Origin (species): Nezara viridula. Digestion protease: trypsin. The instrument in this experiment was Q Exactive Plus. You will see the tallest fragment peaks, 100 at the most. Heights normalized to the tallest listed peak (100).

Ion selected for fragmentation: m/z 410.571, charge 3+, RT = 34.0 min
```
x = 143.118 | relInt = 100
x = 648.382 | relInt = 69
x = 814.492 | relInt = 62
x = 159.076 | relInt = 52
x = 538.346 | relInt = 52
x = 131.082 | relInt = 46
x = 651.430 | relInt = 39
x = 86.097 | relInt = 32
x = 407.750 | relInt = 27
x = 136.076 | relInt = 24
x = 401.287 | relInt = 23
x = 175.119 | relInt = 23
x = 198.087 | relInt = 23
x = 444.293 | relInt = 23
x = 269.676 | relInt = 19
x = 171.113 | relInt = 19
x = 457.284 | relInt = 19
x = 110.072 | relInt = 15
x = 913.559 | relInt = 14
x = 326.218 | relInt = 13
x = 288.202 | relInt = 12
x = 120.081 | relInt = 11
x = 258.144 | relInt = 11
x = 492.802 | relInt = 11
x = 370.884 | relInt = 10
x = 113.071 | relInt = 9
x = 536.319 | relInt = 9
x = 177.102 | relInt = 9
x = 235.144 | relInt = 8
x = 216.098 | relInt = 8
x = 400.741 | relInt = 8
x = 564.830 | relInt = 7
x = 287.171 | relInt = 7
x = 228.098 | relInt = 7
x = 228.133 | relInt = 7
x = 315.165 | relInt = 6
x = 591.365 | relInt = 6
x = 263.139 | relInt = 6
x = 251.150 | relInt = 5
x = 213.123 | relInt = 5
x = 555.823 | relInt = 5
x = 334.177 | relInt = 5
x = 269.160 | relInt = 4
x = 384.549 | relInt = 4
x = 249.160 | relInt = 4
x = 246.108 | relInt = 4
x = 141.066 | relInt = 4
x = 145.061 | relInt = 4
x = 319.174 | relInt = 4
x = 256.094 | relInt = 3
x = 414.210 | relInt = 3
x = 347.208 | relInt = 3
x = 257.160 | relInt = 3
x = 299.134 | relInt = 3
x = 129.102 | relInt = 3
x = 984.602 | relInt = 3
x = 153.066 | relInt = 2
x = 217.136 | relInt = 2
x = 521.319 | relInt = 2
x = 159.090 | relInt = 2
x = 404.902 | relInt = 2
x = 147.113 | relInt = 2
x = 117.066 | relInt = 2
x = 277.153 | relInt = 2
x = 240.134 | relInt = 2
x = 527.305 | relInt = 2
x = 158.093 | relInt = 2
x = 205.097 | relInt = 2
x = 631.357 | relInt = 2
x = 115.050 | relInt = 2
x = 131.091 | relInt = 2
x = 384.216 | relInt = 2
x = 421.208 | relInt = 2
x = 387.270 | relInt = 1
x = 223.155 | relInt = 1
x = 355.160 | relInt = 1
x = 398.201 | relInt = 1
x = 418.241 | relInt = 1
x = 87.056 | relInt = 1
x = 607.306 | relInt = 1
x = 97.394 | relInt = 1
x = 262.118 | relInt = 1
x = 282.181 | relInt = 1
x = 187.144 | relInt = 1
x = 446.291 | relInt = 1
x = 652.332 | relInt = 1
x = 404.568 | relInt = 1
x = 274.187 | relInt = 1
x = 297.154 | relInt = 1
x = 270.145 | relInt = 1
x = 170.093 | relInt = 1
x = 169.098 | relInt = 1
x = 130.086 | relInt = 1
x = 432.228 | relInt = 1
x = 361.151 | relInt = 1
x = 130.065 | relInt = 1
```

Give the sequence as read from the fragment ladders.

From precursor m/z 410.571 and charge 3+, the neutral mass comes to 1228.691 Da.

y-ion ladder, read starting at the C-terminus, from H2O plus a proton (19.018):
y1 175.119: +156.101 = R
y2 288.202: +113.083 = L/I
y3 401.287: +113.085 = L/I
y4 538.346: +137.059 = H
y5 651.430: +113.084 = L/I
y6 814.492: +163.062 = Y
y7 913.559: +99.067 = V
y8 984.602: +71.043 = A
Taking the last y ion from MH+ leaves 245.10 = a mass that would fit M + N

b series, read from the N-terminus, starting from a proton (1.007):
b2 159.076: +158.069 = a mass that would fit A + S, or G + T
b3 246.108: +87.032 = S

From these steps alone: [gap 158.069]SAVYLHLLR. Leu and Ile weigh the same, so both are written L.

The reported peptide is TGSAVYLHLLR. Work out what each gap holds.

158.069 Da is TG, whose residues add up to 158.069.
Whole peptide: calculated 1228.693 Da, measured 1228.691.

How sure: high, 99%
Labelled peaks:
814.49: y6
159.08: b2
538.35: y4
131.08: a2
651.43: y5
86.10: immonium L/I
407.75: y6^2+
136.08: immonium Y
401.29: y3
175.12: y1
198.09: internal GSA-H2O
269.68: y4^2+
457.28: y7^2+
110.07: immonium H
913.56: y7
326.22: y5^2+
288.20: y2
258.14: internal SAV
492.80: y8^2+
536.32: y9^2+
235.14: internal VY-CO
216.10: internal GSA
564.83: y10^2+
228.10: b3-H2O
315.17: internal GSAV
263.14: internal VY
251.15: internal LH
555.82: y10-H2O^2+
334.18: internal AVY
249.16: internal YL-CO
246.11: b3
141.07: b2-H2O
145.06: internal GS
414.21: internal YLH
299.13: b4-H2O
984.60: y8
521.32: y4-NH3
117.07: internal GS-CO
277.15: internal YL
240.13: internal SAV-H2O
158.09: y1-NH3
421.21: internal SAVY
223.16: internal LH-CO
398.20: b5-H2O
404.57: precursor-H2O^3+
Apparently also in the isolation window: GIGFGIVR (2+, m/z 409.75): b2 171.11, b3 228.13, y2 274.19, y3 387.27, y4 444.29, y5 591.37, y6 648.38